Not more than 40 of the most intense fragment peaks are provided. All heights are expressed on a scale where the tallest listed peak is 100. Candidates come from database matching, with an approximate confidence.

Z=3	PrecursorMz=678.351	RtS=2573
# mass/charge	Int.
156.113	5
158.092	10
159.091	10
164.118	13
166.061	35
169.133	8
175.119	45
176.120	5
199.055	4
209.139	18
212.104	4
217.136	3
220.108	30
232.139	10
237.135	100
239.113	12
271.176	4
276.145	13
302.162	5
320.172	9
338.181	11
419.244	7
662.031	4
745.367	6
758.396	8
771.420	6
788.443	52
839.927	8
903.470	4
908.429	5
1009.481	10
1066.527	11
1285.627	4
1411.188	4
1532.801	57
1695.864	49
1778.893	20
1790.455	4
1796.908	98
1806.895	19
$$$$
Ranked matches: {"VHTYPVNRYDQAGLMIR": "99%"}
Formula: C90H141N27O25S
Explained intensity: 74%
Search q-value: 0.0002
Source protein: DUF1349 domain-containing protein (BG04_3049, A0A0B6AQD7)
Annotation: y1-NH3 (158.092), y1 (175.119), y1 M+1 (176.120), a2 (209.139), b2 (237.135), int. HT (239.113), y2-NH3 (271.176), b3-H2O (320.172), b3 (338.181), y3 (419.244), int. PVNRYD (745.367), y13-NH3^2 (758.396), y7-NH3 (771.420), y7 (788.443), y14-NH3^2 (839.927), y8 (903.470), y9 (1066.527), y13 (1532.801), y14 (1695.864), y15-H2O (1778.893), y15 (1796.908)

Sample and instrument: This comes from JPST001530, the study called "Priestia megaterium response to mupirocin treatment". The sample was obtained from Priestia megaterium NBRC 15308 = ATCC 14581. Experimental condition: strain: NBRC 15308 (ATCC 14581). Proteolytic enzyme: trypsin. MS/MS acquired on Q Exactive.